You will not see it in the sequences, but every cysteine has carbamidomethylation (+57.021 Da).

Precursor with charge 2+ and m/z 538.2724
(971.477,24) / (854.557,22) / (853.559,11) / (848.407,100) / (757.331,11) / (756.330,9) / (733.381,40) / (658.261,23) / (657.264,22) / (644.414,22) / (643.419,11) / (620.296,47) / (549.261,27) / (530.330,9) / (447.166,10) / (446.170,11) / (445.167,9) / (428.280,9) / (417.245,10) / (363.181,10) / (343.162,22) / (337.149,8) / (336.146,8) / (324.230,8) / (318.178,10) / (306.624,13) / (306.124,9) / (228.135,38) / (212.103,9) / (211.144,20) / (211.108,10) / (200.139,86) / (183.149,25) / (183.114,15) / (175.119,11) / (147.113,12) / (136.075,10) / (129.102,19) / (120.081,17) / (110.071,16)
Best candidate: NLDLAWMGR - very strong
Molecular formula: C47H74N14O13S
Monoisotopic mass: 1074.5280 Da
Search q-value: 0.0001
Observed mass: 1074.530 Da
Matched peaks: 175.119 -> y1, 363.181 -> y3, 549.261 -> y4, 620.296 -> y5, 733.381 -> y6, 848.407 -> y7, 228.135 -> b2, 343.162 -> b3, 211.108 -> b2-NH3, 200.139 -> a2

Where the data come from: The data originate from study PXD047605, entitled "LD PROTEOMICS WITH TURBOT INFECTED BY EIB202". Species sampled: Scophthalmus maximus. Sample details: material: liver lipid droplets; time: 48 hours post-injection; treatment: PBS injection (control). The protein sample was treated with trypsin for digestion. Instrument: Q Exactive HF, HCD.